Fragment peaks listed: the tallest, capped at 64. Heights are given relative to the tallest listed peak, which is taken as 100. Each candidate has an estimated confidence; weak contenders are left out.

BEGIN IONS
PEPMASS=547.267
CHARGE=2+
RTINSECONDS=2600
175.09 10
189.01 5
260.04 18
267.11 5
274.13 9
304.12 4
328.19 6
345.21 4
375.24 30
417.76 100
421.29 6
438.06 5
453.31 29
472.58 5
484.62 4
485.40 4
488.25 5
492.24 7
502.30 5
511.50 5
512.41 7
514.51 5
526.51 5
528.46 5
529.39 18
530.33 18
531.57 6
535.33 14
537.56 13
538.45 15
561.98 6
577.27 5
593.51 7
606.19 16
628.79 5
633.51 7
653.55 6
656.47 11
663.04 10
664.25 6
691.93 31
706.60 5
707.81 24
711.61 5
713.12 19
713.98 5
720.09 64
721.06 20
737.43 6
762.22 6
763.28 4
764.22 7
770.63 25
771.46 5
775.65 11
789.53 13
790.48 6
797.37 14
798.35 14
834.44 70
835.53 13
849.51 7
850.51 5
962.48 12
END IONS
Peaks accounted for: y1 175.09; b2 189.01; b3 260.04; y2 274.13; y7++ 417.76; y3 421.29; y8++ 453.31; b5 488.25; y4 492.24; p-H2O++ 538.45; y5 606.19; y6 737.43; y7 834.44; y7 isotope 835.53; y9 962.48
Rank 1: MGAPMNAFVR
ID confidence: 99%
Matched intensity: 38%
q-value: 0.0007
Neutral mass: 1092.519 Da

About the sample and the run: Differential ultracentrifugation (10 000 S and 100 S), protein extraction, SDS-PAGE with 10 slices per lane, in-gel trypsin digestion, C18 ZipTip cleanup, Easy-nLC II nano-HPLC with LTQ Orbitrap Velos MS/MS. The sample: run type: fraction series; organism: Methanosaeta and Candidatus Velamenicoccus archaeovorus (enrichment culture); material: cells; medium: methanogenic medium with limonene as carbon source; fraction: gel slice 10. The protease here was trypsin. The fragmentation method was CID, and the measurements were made on LTQ Orbitrap Velos. Fragment tolerance: 0.5 m/z.